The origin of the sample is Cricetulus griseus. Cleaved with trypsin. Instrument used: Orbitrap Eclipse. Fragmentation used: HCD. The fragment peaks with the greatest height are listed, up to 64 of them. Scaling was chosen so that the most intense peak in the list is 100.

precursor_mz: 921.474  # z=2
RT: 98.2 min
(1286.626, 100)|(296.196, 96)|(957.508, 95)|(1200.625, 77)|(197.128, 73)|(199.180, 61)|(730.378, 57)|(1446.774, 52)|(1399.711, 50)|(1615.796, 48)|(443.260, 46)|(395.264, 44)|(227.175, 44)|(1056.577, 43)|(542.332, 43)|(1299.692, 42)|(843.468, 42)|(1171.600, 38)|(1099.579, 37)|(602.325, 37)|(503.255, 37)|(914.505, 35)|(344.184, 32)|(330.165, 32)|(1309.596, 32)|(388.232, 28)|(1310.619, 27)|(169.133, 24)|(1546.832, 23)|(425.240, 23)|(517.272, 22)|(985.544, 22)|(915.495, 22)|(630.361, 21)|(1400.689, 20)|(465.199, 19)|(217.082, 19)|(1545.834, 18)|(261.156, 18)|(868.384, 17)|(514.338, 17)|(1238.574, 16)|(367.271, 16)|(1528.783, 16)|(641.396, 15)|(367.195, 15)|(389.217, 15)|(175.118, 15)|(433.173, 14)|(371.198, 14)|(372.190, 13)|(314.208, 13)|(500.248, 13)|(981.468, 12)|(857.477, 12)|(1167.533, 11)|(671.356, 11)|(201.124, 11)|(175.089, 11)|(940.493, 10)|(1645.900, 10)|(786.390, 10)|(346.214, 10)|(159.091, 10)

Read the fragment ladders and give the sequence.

Precursor record: m/z 921.474 | charge 2+ | neutral mass 1840.933 Da.

Reading from the C-terminal end, the y series starts at water plus a proton (19.018):
y1 175.118: +156.100 = R
y3 388.232: +213.114 = a gap (could be G + R, or N + V, in either order)
y4 503.255: +115.023 = D
y5 602.325: +99.070 = V
y6 730.378: +128.053 = Q
y7 843.468: +113.090 = L/I
y8 957.508: +114.040 = N
y9 1056.577: +99.069 = V
y10 1171.600: +115.023 = D
y11 1286.626: +115.026 = D
y12 1399.711: +113.085 = L/I
y14 1615.796: +216.085 = a gap (could be D + T, or E + S, in either order)
Subtract the last y ion from the whole peptide (MH+): 226.14 = an unread stretch

From the N-terminus, the b series, with one proton (1.007) as its origin:
b2 227.175: +226.168 = a gap consistent with L/I + L/I
b3 314.208: +87.033 = S
b? 671.356: +357.148 = an unread stretch
b? 786.390: +115.034 = D

The complement of y 1399.711 lies 129.03 from b 314.208: E

Sequence with mass gaps: <gap 226.168>SELDDVNLQVD<gap 213.114>R. Any L could be I.

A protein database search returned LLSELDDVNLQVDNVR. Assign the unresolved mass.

- LL: calculated 226.168, observed 226.168
- NV: calculated 213.111, observed 213.114
Calculated mass 1840.953 Da; observed 1840.933 Da.

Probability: 90%
Matched peaks:
y1+ 175.118
a2+ 199.180
int(LS) 201.124
int(SE) 217.082
b2+ 227.175
b3-H2O+ 296.196
b3+ 314.208
int(LSE) 330.165
y3-NH3+ 371.198
y3+ 388.232
b4-H2O+ 425.240
y4+ 503.255
y5+ 602.325
b6+ 671.356
y6+ 730.378
b7+ 786.390
y7+ 843.468
y8-NH3+ 940.493
y8+ 957.508
y9+ 1056.577
y10+ 1171.600
y11+ 1286.626
y12+ 1399.711
y13+ 1528.783
y14+ 1615.796